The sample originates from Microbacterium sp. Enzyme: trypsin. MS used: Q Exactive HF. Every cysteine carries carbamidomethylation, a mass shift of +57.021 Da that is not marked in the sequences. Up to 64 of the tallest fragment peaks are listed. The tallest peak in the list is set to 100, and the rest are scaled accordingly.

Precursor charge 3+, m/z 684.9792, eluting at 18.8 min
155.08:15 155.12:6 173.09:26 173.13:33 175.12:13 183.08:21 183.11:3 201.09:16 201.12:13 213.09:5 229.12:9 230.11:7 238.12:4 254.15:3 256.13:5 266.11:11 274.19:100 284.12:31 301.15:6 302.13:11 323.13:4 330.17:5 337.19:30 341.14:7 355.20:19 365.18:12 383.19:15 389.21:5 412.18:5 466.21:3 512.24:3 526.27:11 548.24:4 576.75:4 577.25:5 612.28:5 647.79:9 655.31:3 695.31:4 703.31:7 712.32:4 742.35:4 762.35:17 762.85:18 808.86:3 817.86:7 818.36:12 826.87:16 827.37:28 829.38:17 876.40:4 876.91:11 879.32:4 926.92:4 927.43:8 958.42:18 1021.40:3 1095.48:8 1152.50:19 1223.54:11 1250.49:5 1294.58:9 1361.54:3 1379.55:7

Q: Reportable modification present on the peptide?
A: No, none.

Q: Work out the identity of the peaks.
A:
a2 173.09
int TV-CO 173.13
y1 175.12
b2-H2O 183.08
int TV-H2O 183.11
b2 201.09
int TV 201.12
int VE 229.12
int TQ 230.11
y2 274.19
b3-H2O 284.12
int TQA 301.15
b3 302.13
int TVE 330.17
b4-H2O 383.19
y3 389.21
b5-H2O 512.24
y4 526.27
y9^2+ 548.24
y10^2+ 576.75
y10^2+ isotope 577.25
y11^2+ 612.28
y12^2+ 647.79
y5 655.31
y13-NH3^2+ 703.31
y6 742.35
y14^2+ 762.35
y14^2+ isotope 762.85
y15-H2O^2+ 817.86
y15-H2O^2+ isotope 818.36
y15^2+ 826.87
y15^2+ isotope 827.37
y7 829.38
y16^2+ 876.40
y17^2+ 926.92
y17^2+ isotope 927.43
y8 958.42
y9 1095.48
y10 1152.50
y11 1223.54
y12 1294.58

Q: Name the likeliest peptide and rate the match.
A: EATVETQAAGHESSEHDVR
Estimated confidence: very high, 99%

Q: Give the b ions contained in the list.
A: b2 and b3.